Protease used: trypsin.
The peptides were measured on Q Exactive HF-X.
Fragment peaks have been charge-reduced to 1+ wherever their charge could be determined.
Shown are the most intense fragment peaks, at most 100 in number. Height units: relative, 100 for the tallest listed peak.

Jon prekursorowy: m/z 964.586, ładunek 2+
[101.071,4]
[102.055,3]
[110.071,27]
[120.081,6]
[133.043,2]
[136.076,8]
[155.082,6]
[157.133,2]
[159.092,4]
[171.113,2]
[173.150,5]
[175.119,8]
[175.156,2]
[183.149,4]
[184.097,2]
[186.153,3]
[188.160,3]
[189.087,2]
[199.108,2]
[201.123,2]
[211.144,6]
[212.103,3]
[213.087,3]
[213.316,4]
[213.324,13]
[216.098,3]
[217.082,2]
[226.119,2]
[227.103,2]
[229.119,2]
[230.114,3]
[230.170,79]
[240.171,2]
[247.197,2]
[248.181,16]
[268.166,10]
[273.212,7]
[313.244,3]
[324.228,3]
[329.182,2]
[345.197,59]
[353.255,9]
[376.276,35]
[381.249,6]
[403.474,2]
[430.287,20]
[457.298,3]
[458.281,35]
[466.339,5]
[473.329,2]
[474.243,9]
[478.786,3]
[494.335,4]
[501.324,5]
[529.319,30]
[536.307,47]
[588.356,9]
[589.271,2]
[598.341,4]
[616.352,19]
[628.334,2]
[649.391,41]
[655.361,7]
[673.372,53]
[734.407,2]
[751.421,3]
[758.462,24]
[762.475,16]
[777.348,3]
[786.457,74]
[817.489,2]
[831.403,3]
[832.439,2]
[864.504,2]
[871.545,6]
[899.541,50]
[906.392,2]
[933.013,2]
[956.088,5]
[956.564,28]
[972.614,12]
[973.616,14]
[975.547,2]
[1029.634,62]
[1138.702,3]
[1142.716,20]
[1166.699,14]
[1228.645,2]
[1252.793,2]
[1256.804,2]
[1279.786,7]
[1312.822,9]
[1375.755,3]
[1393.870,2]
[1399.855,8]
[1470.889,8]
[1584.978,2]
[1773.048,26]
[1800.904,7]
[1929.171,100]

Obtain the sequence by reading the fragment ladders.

Converting the precursor at m/z 964.586 (2+) to neutral mass gives 1927.157 Da.

y series, read from the C-terminus, beginning at water plus a proton (19.018):
y1 376.276: +357.258 = K(+229.16)
y2 536.307: +160.031 = C(+57.02)
y3 649.391: +113.084 = L/I
y4 762.475: +113.084 = L/I
y6 972.614: +210.139 = maybe L/I + P; order not shown
y7 1029.634: +57.020 = G
y8 1142.716: +113.082 = L/I
y10 1312.822: +170.106 = maybe A + V, or G + L/I; order not shown
y11 1399.855: +87.033 = S
y12 1470.889: +71.034 = A
The last y ion falls 457.28 short of MH+, which corresponds to maybe D + L/I, or E + V, or M + P, after taking off the terminal +229.16; order not shown

b ladder (N-terminus first), start = proton (1.007):
b1 345.197: +344.190 = D with the terminal +229.16
b2 458.281: +113.084 = L/I
b3 529.319: +71.038 = A
b4 616.352: +87.033 = S
b5 673.372: +57.020 = G
b6 786.457: +113.085 = L/I
b7 899.541: +113.084 = L/I
b8 956.564: +57.023 = G
b10 1166.699: +210.135 = maybe L/I + P; order not shown
b11 1279.786: +113.087 = L/I
Spacing between the final b ion and MH+ minus water: 630.37 = a gap, left open

From these steps alone: [TMT6plex]-DLASGLLG<210.135>LLC[Carbamidomethyl]K[TMT6plex]. Each L may be isoleucine.

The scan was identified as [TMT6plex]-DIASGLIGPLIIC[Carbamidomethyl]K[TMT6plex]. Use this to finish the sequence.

PL weighs 210.137, for the gap of 210.135.
The peptide's calculated mass is 1927.158 Da.

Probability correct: 0.99
Fragment annotation:
Imm-C(cam): 133.043
int(GP): 155.082
int(GL): 171.113
int(PL-CO): 183.149
int(PL): 211.144
int(ASG): 216.098
intact tag: 230.170
int(IGP): 268.166
int(PLI): 324.228
int(IASG): 329.182
b1: 345.197
y1: 376.276
int(LIGP): 381.249
a2: 430.287
b2: 458.281
a3: 501.324
b3: 529.319
y2: 536.307
a4: 588.356
b4-H2O: 598.341
b4: 616.352
y3: 649.391
b5-H2O: 655.361
b5: 673.372
a6: 758.462
y4: 762.475
b6: 786.457
a7: 871.545
b7: 899.541
b8: 956.564
y6: 972.614
y6 M+1: 973.616
y7: 1029.634
a10: 1138.702
y8: 1142.716
b10: 1166.699
b11: 1279.786
y10: 1312.822
y11: 1399.855
y12: 1470.889